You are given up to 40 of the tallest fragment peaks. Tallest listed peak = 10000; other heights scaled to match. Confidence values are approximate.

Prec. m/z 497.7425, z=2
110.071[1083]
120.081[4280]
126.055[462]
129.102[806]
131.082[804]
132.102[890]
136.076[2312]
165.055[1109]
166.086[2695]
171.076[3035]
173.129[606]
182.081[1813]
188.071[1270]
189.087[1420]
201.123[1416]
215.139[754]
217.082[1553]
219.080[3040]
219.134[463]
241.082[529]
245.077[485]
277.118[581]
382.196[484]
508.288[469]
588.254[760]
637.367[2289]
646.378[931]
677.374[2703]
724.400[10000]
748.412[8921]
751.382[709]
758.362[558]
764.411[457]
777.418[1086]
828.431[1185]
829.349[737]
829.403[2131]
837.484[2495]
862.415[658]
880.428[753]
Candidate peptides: {"DMANRIGAF": "99%"}
Modified residues: none; Theoretical neutral mass: 993.4702 Da; Precursor error: +0.2 ppm; Share of listed intensity explained: 37%; Bonds covered: 5 of 8; Source protein: Transforming protein RhoA (RHOA, P61586); Species: Homo sapiens
What each peak is: y1 at 166.09 | y6 at 677.37 | y7 at 748.41 | b5 at 588.25 | b7 at 758.36 | b8 at 829.40 | a2 at 219.08 | immonium F at 120.08

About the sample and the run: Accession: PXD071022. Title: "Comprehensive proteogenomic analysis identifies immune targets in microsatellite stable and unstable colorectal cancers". organism=Homo sapiens. Experimental condition: material: primary tumor tissue (large intestine); clinical group: colorectal adenocarcinoma; extract: HLA class I peptides (W6/32 immunoprecipitation). Take into account that no protease digestion was applied to these peptides. MS used: Orbitrap Ascend.